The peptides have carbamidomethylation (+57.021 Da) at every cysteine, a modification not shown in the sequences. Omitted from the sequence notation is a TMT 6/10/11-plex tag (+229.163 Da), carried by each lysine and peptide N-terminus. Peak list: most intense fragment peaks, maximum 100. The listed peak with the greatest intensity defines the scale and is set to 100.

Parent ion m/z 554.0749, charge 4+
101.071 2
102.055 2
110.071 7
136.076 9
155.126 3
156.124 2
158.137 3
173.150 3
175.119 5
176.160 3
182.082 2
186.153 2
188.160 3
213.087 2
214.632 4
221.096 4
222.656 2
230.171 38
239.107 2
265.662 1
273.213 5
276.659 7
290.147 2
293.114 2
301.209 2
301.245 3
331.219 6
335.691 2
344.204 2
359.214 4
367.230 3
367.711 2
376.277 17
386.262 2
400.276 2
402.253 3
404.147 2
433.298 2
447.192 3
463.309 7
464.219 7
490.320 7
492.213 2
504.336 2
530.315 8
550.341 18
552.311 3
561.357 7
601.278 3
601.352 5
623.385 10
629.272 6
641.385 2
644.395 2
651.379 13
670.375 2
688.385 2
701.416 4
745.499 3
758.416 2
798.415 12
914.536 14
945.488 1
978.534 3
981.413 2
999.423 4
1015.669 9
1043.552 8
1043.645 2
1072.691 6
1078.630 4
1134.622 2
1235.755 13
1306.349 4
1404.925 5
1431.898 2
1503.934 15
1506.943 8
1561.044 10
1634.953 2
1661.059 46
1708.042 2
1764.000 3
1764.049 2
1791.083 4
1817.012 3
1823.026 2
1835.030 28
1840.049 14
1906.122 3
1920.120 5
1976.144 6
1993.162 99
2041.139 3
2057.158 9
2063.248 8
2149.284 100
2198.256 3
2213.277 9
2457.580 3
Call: EM(+15.99)KDYGPAKGGK (prob. 0.90)
PTMs: oxidation on M2; Calculated monoisotopic mass: 2212.2697 Da; Mass error: +0.4 ppm; Bond coverage: 8 of 11; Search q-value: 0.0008; Species: Homo sapiens
Peak labels:
mz,ion
102.055,Imm-E
136.076,Imm-Y
230.171,tag ion
331.219,a1
359.214,b1
376.277,y1
433.298,y2
490.320,y3
914.536,b4-CH4SO
978.534,b4
1015.669,y6
1072.691,y7
1134.622,b6-CH4SO
1235.755,y8
1708.042,y10
1791.083,y11-CH4SO
2213.277,precursor

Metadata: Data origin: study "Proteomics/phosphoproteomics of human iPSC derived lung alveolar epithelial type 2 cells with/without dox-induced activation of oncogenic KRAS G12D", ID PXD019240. The sample derives from Homo sapiens. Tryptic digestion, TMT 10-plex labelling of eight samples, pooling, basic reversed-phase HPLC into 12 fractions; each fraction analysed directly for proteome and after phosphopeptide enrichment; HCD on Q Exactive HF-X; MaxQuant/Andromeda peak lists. Sample conditions: strain: iPSC line with NKX2-1 GFP and SFTPC tdTomato reporters; material: iPSC-derived alveolar epithelial type 2 cells; genotype: doxycycline-inducible KRAS G12D in AAVS1; extract: whole proteome; tmt mix: doxycycline vs vehicle. Enzyme: trypsin. Data acquired on Q Exactive HF-X. Peaks come from MaxQuant's processed lists, in which most multiply charged fragments are given as 1+.